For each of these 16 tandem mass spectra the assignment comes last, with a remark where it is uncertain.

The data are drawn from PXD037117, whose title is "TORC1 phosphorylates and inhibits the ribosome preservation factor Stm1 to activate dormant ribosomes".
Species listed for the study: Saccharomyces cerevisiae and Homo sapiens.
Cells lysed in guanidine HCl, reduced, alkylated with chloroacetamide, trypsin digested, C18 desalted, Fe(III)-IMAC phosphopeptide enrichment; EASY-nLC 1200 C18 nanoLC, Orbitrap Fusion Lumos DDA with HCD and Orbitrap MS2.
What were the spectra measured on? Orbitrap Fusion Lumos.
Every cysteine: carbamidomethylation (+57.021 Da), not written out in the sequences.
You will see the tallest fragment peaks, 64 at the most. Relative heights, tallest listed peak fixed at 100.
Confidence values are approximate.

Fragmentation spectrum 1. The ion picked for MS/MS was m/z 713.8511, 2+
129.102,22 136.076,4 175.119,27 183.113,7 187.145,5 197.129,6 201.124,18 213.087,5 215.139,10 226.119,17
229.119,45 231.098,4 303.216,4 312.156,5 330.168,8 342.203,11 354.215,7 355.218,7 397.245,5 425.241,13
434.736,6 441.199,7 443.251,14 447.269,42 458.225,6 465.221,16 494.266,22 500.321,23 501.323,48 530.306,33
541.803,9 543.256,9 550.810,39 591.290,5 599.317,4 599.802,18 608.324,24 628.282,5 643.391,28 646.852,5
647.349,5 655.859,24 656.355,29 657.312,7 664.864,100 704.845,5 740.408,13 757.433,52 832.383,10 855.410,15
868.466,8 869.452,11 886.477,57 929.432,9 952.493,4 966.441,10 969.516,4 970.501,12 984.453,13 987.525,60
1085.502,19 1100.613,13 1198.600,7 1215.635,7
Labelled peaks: y1 +R 175.119, y2 +K 303.216, y4 +GS 447.269, y5 +T[+79.9663] 628.282, y7 +NL 855.410, y8 +E 984.453, y9 +T 1085.502, y9++ 543.256, y10++ +L 599.802, y11++ +D 657.312, b2 +LD 229.119, b3 +L 342.203, b4 +T 443.251, y5-H3PO4 530.306, y6-H3PO4 643.391, y7-H3PO4 757.433, y8-H3PO4 886.477, y8-H2O 966.441, y9-H3PO4 987.525, y9-H3PO4++ 494.266, y10-H3PO4 1100.613, y10-H3PO4++ 550.810, y11-H3PO4 1215.635, y11-H3PO4++ 608.324, b4-H2O 425.241, a2 201.124, prec-H3PO4++ 664.864, prec-H2O++ 704.845, internal-LT-CO 187.145, internal-LT-H2O 197.129, internal-TE-H2O 213.087, internal-LT 215.139, internal-TE 231.098, internal-DLT-H2O 312.156, internal-DLT 330.168, internal-LTEN 458.225
Putative IDs:
- LDLTENLT[+79.9663]GSKR	good
- LDLTENLTGS[+79.9663]KR	speculative
The doubt is over which residue is modified.

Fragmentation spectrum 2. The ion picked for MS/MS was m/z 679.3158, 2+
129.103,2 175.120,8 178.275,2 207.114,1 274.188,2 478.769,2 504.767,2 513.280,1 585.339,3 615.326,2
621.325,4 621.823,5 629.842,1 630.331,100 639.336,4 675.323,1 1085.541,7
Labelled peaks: nothing assigned
Putative IDs: not identified

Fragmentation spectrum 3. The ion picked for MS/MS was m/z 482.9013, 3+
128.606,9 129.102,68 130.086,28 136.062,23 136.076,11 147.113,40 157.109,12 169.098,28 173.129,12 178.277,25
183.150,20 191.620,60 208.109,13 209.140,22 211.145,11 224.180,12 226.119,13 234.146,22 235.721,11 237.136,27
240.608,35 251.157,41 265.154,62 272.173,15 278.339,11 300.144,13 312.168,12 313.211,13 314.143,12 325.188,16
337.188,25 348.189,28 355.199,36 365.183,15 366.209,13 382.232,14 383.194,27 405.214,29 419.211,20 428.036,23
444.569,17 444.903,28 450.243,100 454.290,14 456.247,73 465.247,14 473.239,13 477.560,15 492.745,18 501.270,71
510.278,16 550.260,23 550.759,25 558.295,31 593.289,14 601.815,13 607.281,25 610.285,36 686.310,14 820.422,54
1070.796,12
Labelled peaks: y1 +K 147.113, y2 +S 234.146, y3 +N 348.189, y5 +FD 610.285, y7 +PL 820.422, b2 +RR 313.211, b2++ 157.109, b3++ +S[+79.9663] 240.608, b4++ +F 314.143, b6++ +PL 419.211, b7++ +F 492.745, b8++ +D 550.260, b9++ +N 607.281, y1-H2O 129.102, y1-NH3 130.086, b3-H3PO4 382.232, b3-H3PO4++ 191.620, b4-H3PO4++ 265.154, b8-H3PO4++ 501.270, b9-H3PO4++ 558.295, prec-H3PO4+++ 450.243, internal-PL-CO 183.150, internal-PL 211.145, internal-PLFD 473.239, b8++ isotope 550.759
Putative IDs:
- RRS[+79.9663]FPLFDNSK	firm

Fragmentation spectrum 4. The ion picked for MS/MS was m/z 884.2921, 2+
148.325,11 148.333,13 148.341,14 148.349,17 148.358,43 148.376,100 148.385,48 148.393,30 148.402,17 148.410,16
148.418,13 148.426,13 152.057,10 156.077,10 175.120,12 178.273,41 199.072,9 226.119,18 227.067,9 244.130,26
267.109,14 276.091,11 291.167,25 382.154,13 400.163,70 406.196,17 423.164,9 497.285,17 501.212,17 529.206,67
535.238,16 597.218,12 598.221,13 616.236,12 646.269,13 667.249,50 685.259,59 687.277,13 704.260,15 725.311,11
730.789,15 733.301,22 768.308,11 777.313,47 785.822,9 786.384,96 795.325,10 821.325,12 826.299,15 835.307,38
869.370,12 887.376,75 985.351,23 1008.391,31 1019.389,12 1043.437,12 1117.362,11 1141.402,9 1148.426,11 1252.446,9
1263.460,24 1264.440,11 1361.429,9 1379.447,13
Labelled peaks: y3 +KSG 291.167, y4 +D 406.196, y5 +E 535.238, y9 985.351, b3 +FDH 400.163, b4 +E 529.206, b5 +S 616.236, y7-H3PO4 733.301, y9-H3PO4 887.376, y11-H3PO4 1141.402, y13-H3PO4++ 704.260, b3-H2O 382.154, b5-H2O 598.221, b6-H3PO4 685.259, b12-H3PO4 1379.447, a4 501.212, prec-H3PO4++ 835.307
Putative IDs:
- FDHESS[+79.9663]PGT[+79.9663]DEDKSG	good

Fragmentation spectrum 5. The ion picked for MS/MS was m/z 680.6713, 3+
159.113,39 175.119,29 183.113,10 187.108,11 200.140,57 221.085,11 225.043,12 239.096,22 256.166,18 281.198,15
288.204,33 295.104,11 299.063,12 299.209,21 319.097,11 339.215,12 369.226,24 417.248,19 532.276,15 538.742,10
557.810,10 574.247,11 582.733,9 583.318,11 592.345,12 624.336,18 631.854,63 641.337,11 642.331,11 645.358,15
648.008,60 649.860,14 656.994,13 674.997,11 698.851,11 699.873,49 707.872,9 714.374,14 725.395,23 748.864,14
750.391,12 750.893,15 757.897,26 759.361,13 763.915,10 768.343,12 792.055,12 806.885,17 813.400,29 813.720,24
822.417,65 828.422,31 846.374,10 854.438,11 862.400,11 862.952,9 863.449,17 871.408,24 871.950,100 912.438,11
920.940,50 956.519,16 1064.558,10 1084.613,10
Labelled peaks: y1 +R 175.119, y2 +L 288.204, y3 +E 417.248, y4 +D 532.276, y5 +L 645.358, y10++ 641.337, y11++ +D 698.851, y13++ +TD 806.885, y14++ +E 871.408, y15++ +V 920.940, y16+++ +K 656.994, b2 +AK 200.140, b3 +V 299.209, b7 759.361, b10++ +VKK 557.810, y6-H3PO4 714.374, y7-H3PO4 828.422, y8-H3PO4 956.519, y9-H3PO4 1084.613, y10-H3PO4++ 592.345, y11-H3PO4++ 649.860, y13-H3PO4++ 757.897, y14-H3PO4++ 822.417, y14-H2O++ 862.400, y15-H3PO4++ 871.950, b2-NH3 183.113, b3-H2O 281.198, prec-NH3+++ 674.997
Putative IDs:
- AKVETDDVKKNS[+79.9663]LDELR	firm

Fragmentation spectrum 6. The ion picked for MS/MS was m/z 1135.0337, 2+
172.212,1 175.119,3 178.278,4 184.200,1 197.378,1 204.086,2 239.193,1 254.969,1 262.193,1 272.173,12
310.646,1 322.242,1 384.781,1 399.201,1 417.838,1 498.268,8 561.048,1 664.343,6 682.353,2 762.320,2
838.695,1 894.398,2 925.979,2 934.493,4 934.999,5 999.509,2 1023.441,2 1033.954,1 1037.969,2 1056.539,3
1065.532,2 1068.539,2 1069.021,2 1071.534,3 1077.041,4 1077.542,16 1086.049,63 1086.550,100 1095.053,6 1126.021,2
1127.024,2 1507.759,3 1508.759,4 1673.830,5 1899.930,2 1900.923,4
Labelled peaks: nothing assigned
Putative IDs: unknown

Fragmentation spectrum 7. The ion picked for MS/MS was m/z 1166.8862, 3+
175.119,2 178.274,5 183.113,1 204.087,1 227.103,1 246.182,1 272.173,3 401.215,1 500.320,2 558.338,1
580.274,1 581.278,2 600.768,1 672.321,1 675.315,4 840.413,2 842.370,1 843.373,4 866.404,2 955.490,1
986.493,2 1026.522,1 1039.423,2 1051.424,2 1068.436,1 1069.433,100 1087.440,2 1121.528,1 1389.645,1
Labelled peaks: nothing assigned
Putative IDs: none found

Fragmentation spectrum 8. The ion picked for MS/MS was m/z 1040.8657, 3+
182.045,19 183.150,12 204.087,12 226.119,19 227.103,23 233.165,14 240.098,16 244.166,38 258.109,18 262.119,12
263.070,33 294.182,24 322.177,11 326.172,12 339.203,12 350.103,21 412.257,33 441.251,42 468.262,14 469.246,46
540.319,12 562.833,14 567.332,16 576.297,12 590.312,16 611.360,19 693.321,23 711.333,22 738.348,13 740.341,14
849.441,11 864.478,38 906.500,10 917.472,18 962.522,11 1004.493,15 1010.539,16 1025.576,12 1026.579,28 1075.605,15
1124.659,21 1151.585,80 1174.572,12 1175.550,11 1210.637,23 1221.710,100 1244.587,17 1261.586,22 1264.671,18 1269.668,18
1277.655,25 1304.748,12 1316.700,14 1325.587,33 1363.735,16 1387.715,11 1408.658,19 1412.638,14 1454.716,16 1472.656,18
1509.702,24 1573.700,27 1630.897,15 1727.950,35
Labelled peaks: nothing assigned
Putative IDs: no peptide assigned

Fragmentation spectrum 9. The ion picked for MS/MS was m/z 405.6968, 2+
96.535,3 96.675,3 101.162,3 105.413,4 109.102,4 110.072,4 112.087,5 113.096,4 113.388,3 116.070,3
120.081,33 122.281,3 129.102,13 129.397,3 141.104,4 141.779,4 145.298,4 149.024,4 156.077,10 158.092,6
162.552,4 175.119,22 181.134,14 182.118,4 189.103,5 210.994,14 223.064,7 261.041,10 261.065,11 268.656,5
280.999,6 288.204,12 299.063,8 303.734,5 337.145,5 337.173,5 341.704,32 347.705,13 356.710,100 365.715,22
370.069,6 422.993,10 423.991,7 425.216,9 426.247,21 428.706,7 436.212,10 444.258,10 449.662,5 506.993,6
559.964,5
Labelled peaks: nothing assigned
Putative IDs: none found

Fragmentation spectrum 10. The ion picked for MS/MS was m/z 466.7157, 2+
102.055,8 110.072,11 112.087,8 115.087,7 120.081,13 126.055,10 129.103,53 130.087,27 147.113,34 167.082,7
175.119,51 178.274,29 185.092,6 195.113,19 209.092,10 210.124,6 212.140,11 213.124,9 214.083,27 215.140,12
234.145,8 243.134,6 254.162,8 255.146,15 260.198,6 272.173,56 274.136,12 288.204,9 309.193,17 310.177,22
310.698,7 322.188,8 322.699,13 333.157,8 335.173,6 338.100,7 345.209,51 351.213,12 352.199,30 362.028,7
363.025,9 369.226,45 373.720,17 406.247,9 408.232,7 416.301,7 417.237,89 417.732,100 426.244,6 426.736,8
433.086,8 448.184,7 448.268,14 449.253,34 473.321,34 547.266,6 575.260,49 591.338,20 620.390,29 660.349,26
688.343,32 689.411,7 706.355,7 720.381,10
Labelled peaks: nothing assigned
Putative IDs: none found

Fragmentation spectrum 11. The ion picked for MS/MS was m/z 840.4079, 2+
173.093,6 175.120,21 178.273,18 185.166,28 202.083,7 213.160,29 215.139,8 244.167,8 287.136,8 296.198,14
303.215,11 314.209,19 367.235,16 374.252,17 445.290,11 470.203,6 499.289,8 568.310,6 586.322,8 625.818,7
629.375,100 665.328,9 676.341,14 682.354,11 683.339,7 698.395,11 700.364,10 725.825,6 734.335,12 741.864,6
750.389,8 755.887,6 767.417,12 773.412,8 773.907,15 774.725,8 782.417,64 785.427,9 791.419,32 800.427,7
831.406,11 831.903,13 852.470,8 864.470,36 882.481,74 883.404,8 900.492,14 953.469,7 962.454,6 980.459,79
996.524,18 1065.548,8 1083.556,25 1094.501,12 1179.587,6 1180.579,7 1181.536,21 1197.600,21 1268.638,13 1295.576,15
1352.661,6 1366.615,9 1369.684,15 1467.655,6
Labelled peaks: y1 +R 175.120, y2 +K 303.215, y3 +A 374.252, y4 +A 445.290, y6 +PS 629.375, y8 +SS[+79.9663] 883.404, y9 +P 980.459, y10 +N 1094.501, y11 +S 1181.536, y12 +N 1295.576, y13 +A 1366.615, y14 +T 1467.655, y14++ 734.335, b2 +VL 213.160, b3 +T 314.209, b5 +AN 499.289, b6 +S 586.322, b7 +N 700.364, y7-H3PO4 698.395, y8-H3PO4 785.427, y9-H3PO4 882.481, y9-H2O 962.454, y10-H3PO4 996.524, y11-H3PO4 1083.556, y12-H3PO4 1197.600, y13-H3PO4 1268.638, y14-H3PO4 1369.684, y14-NH3++ 725.825, b3-H2O 296.198, b4-H2O 367.235, b6-H2O 568.310, b7-H2O 682.354, b7-NH3 683.339, b10-H3PO4 953.469, a2 185.166, prec-H3PO4++ 791.419, prec-H2O++ 831.406, prec-NH3++ 831.903, internal-TA 173.093, internal-NS 202.083, internal-LT 215.139, internal-TAN 287.136
Putative IDs:
- VLTANSNPSS[+79.9663]PSAAKR	firm

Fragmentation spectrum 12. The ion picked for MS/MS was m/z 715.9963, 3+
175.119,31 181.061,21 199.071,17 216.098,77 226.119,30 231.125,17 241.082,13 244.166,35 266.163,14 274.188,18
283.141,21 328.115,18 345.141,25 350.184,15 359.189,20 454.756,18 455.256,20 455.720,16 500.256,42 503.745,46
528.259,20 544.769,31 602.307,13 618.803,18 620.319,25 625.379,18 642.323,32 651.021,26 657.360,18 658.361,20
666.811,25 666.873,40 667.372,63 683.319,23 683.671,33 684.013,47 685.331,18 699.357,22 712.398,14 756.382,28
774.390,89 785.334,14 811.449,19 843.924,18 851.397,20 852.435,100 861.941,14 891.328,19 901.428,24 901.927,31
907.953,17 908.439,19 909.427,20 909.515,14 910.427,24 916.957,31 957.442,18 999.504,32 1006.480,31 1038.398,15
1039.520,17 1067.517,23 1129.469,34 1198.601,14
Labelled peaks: nothing assigned
Putative IDs: no peptide assigned

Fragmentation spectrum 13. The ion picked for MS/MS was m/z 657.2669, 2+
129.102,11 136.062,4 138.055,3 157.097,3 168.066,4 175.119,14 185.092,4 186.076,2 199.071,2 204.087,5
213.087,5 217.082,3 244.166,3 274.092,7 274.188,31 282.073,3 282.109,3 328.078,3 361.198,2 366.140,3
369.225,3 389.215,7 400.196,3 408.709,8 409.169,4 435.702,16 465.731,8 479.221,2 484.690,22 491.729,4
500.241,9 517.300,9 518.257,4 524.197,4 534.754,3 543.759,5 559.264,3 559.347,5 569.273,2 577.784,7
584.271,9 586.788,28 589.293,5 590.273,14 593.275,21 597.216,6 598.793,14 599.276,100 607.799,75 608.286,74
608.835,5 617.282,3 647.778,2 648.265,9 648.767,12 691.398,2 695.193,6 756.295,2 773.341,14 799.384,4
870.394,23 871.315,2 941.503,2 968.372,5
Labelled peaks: y1 +R 175.119, y2 +W 361.198, y3 +R 517.300, y6++ +PSD 408.709, y7++ +N 465.731, b2 +ES 217.082, y6-NH3 799.384, y6-NH3++ 400.196, y8-H3PO4++ 500.241, y9-H3PO4++ 543.759, b2-H2O 199.071, prec-H2O++ 648.265, prec-H2O++ isotope 648.767
Putative IDs:
- ESS[+79.9663]NPSDRWR	good

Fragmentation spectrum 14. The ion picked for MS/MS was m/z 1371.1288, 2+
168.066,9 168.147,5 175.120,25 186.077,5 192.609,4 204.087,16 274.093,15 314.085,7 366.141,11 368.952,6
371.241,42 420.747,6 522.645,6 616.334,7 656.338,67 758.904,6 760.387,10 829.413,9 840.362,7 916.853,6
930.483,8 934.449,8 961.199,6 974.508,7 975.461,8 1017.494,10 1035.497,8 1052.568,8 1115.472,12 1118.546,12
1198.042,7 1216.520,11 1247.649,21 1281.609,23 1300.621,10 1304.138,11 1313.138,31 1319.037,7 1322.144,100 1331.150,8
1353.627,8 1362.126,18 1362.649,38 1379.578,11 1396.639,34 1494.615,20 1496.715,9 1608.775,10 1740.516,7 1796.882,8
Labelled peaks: nothing assigned
Putative IDs: no peptide assigned

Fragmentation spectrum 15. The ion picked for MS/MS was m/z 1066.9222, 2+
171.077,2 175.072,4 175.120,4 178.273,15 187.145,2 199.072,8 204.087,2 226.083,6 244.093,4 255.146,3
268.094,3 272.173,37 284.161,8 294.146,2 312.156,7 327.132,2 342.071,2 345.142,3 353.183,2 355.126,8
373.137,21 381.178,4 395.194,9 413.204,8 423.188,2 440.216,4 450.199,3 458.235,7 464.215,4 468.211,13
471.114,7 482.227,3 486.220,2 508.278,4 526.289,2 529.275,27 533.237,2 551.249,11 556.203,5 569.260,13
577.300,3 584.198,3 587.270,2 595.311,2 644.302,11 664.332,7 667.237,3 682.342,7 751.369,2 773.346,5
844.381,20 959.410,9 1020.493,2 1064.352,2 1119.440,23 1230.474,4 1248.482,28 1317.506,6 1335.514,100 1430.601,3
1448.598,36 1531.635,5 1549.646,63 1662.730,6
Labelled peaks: y1 +R 175.120, y2 +P 272.173, y4 +GE 458.235, y5 +A 529.275, y6 +D 644.302, y7 +E 773.346, y8 +A 844.381, y9 +D 959.410, y10 +C 1119.440, y11 +E 1248.482, y12 +S 1335.514, y13 +L 1448.598, y14 +T 1549.646, y15 +I 1662.730, b2 +SS 175.072, b3 +S[+79.9663] 342.071, b4 +E 471.114, b5 +I 584.198, y2-NH3 255.146, y11-H2O 1230.474, y12-H2O 1317.506, y13-H2O 1430.601, y14-H2O 1531.635, b3-H3PO4 244.093, b4-H3PO4 373.137, b5-H3PO4 486.220, b6-H3PO4 587.270, b6-H2O 667.237, a5 556.203
Putative IDs:
- SSS[+79.9663]EITLSECDAEDAGEPR	good
- SS[+79.9663]SEITLSECDAEDAGEPR	speculative
- S[+79.9663]SSEITLSECDAEDAGEPR	speculative
The doubt is over which residue is modified.

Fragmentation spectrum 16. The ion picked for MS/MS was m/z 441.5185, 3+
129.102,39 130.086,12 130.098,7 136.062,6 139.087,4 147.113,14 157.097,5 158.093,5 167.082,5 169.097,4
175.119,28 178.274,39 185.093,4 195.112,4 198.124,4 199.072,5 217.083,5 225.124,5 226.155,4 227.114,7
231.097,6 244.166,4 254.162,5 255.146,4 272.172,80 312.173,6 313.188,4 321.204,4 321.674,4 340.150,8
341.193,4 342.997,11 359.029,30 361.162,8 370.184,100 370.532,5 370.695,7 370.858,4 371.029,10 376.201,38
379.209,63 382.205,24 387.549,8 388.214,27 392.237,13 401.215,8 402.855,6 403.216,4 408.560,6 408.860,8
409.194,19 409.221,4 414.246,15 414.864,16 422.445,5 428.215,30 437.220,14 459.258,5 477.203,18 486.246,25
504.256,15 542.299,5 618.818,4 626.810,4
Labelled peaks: y1 +R 175.119, y2 +P 272.172, b6++ 361.162, y1-NH3 158.093, y2-H2O 254.162, y2-NH3 255.146, y3-H3PO4 341.193, y4-H3PO4 504.256, y6-H3PO4++ 379.209, b2-NH3 227.114, b4-H3PO4 370.184, b6-H3PO4++ 312.173, b8-H3PO4++ 477.203, prec-H3PO4+++ 408.860
Putative IDs:
- SRGS[+79.9663]PRYS[+79.9663]PR	good
- S[+79.9663]RGSPRYS[+79.9663]PR	speculative
The doubt is over which residue is modified.